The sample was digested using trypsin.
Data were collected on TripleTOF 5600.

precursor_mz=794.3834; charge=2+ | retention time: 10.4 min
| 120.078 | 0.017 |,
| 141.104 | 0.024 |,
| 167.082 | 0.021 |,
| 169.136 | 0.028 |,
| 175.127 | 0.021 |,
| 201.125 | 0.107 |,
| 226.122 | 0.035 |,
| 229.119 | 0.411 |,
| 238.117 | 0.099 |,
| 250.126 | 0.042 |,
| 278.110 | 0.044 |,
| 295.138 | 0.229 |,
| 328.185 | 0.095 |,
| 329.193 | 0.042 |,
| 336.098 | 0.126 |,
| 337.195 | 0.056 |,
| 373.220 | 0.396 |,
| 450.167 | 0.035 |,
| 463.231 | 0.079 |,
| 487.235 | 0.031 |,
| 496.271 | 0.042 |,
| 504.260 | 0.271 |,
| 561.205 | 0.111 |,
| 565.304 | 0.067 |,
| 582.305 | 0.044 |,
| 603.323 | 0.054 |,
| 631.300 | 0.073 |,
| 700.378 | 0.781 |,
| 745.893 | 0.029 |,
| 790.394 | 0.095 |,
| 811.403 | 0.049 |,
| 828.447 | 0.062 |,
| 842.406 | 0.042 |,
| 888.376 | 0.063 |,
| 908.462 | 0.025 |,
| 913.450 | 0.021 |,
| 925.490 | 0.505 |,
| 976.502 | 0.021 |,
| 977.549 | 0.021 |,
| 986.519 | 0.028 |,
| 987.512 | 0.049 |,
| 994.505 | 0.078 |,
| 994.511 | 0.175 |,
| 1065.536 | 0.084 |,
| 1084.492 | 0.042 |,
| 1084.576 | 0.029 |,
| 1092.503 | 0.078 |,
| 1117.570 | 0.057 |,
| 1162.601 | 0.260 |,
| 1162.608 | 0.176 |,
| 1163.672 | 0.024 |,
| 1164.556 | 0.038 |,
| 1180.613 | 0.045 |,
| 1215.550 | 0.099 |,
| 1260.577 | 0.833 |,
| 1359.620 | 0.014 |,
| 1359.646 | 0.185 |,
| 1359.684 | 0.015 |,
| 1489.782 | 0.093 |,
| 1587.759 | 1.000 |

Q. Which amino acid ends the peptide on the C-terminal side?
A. The residue is arginine (R).

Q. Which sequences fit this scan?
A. VEVPAS(ph)PQPVMPTR
Est. probability: 99%
Lower-ranked matches: none

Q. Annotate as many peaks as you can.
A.
precursor 1587.759
y11 1260.577
y6 700.378
y8 925.490
b2 229.119
y3 373.220
y4 504.260
y11-H3PO4 1162.601
y12 1359.646
y9-H3PO4 994.511
int. PAS(ph)PQ 561.205
a2 201.125
b11 1215.550
b3 328.185
b8-H3PO4 790.394
y10-H3PO4 1065.536
y9 1092.503
b6-H3PO4 565.304
b8 888.376
y7 828.447
b11-H3PO4 1117.570
y5 603.323
y7-NH3 811.403
b5 496.271
b10 1084.492
y4-NH3 487.235
b10-H3PO4 986.519
y8-NH3 908.462

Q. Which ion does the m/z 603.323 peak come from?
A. For m/z 603.323, the assignment is y5: the last 5 residues (VMPTR), charge 1+.

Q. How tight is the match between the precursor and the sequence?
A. Taking 794.3837 as the calculated m/z, the error equals -0.3 ppm.

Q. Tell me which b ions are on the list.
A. b2, b3, b5, b8, b10 and b11.